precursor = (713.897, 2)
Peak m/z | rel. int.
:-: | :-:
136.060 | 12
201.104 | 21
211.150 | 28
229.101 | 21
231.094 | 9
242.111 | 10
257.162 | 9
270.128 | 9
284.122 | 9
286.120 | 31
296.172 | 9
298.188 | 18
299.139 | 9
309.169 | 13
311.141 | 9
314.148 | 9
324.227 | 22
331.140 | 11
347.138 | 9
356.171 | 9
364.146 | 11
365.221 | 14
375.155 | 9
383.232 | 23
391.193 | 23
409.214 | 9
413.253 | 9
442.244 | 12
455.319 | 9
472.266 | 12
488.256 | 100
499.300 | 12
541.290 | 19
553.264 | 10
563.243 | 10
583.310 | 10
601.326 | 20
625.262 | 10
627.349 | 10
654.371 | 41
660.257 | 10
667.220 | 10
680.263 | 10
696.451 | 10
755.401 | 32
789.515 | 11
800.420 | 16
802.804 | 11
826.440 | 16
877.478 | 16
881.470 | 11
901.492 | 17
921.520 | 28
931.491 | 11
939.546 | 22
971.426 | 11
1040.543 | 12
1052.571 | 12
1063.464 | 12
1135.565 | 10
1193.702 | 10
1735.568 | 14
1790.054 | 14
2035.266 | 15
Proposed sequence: ATPLLMQALPMGAL
Probability: 99%
Not ruled out: none
PTMs: none | Monoisotopic mass: 1425.7724 Da | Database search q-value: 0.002 | Taxon: Homo sapiens | Observed mass: 1425.779 Da
Explained peaks: 286.120 is internal-PMG | 324.227 is internal-PLL | 331.140 is internal-MQA | 365.221 is b4-H2O | 383.232 is b4 | 391.193 is y4 | 488.256 is y5 | 601.326 is y6 | 627.349 is b6 | 755.401 is b7 | 800.420 is y8 | 826.440 is b8 | 921.520 is b9-H2O | 931.491 is y9 | 939.546 is b9

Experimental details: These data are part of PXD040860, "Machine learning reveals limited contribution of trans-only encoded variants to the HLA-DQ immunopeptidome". Organism of origin: Homo sapiens. Sample conditions: run type: fraction series; strain: IHW09093; material: HLA-homozygous B lymphoblastoid cells; medium: RPMI with 15% fetal bovine serum and sodium pyruvate; extract: HLA-DQ-bound peptides (SPVL3 antibody affinity eluate); fraction: RP-HPLC fraction 28. Note that the peptides were measured with no protease digestion. Instrument: TripleTOF 5600.